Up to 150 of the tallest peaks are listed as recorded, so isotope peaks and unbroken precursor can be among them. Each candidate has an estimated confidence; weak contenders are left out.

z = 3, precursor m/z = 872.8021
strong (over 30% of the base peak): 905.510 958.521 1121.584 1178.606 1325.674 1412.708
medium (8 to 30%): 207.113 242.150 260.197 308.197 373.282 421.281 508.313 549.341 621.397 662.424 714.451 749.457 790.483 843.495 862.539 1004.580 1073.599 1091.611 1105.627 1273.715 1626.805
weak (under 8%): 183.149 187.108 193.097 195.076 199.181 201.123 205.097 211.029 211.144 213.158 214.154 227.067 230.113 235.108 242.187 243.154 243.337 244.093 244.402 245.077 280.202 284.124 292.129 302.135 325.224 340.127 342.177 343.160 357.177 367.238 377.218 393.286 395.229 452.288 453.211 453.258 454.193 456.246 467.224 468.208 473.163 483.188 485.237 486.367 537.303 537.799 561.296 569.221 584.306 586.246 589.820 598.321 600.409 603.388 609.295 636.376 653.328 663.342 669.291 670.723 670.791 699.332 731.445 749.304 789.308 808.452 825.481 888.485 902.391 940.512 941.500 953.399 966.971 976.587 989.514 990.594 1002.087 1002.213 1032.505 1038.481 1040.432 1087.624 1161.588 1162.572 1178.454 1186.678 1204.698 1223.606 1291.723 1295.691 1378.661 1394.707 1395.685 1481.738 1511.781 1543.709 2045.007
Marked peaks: 260.197 y2 | 373.282 y3 | 486.367 y4 | 600.409 y5 | 714.451 y6 | 843.495 y7 | 958.521 y8 | 1121.584 y9 | 561.296 y9^2+ | 1178.606 y10 | 1325.674 y11 | 663.342 y11^2+ | 1412.708 y12 | 1511.781 y13 | 1626.805 y14 | 201.123 b2 | 395.229 b4 | 508.313 b5 | 621.397 b6 | 749.457 b7 | 862.539 b8 | 990.594 b9 | 1105.627 b10 | 1204.698 b11 | 1291.723 b12 | 242.187 y2-H2O | 825.481 y7-H2O | 940.512 y8-H2O | 941.500 y8-NH3 | 1161.588 y10-NH3 | 1394.707 y12-H2O | 1395.685 y12-NH3 | 377.218 b4-H2O | 603.388 b6-H2O | 731.445 b7-H2O | 1087.624 b10-H2O | 1186.678 b11-H2O | 1273.715 b12-H2O | 183.149 PI-CO internal | 187.108 VS internal | 205.097 FG internal | 207.113 SF-CO internal | 211.144 PI internal | 214.154 IQ-CO internal | 227.067 DE-H2O internal | 235.108 SF internal | 242.150 IQ internal | 244.093 QD internal | 245.077 DE internal | 284.124 DVS-H2O internal | 292.129 SFG internal | 302.135 DVS internal | 308.197 PPI internal | 342.177 NNL internal | 343.160 QDV internal | 357.177 LQD internal | 421.281 PPII internal | 452.288 PIIQ internal | 456.246 LQDV internal | 473.163 DENN internal | 483.188 FGYD internal | 485.237 QLQD internal | 549.341 PPIIQ internal | 662.424 PPIIQL internal | 243.154 IQ internal M+1
Best match: LSPPIIQLQDVSFGYDENNLLLK (confidence 99%)
Matched intensity: 72%
Cleavages seen: 19 of 22
Protein: Protein GCN20 (GCN20, P43535)
Species: Saccharomyces cerevisiae
Measured neutral mass: 2615.384 Da

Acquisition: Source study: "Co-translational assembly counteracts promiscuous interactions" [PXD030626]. Species of origin: Saccharomyces cerevisiae. The sample: material: affinity pull-down eluate. Enzyme used for proteolysis: trypsin. Instrument for these spectra: Orbitrap Fusion Lumos. Fragment m/z values are singly charged equivalents where a charge could be assigned, and as recorded otherwise.